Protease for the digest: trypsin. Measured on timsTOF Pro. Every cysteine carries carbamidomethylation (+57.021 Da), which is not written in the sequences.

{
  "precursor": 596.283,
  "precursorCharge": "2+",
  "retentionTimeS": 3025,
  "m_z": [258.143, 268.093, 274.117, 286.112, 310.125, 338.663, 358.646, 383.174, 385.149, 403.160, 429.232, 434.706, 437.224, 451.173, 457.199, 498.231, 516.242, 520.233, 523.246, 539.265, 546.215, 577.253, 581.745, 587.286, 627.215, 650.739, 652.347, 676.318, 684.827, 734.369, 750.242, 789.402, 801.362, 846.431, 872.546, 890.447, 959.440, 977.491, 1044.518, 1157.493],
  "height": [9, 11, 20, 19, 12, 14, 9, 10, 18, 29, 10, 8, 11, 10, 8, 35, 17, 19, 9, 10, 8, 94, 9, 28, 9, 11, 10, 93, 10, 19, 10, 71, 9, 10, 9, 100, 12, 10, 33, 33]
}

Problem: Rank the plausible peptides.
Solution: DWTLVGEESR
Match confidence: 99%
Alternative assignments: none in contention

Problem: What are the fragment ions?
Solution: y8 (890.447), y5 (577.253), y6 (676.318), y7 (789.402), b4-18 (498.231), b3 (403.160), a2 (274.117), y4 (520.233), b3-18 (385.149), b4 (516.242), y6(2+) (338.663), b7 (801.362)

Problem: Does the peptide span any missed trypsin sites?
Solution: Count: 0.

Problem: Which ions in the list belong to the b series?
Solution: b3, b4 and b7.

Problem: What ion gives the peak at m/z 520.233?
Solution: The annotation at m/z 520.233 is y4, which stands for the last 4 residues (EESR), charge 1+.

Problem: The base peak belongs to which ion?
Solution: m/z 890.447 is y8: the last 8 residues (TLVGEESR), charge 1+.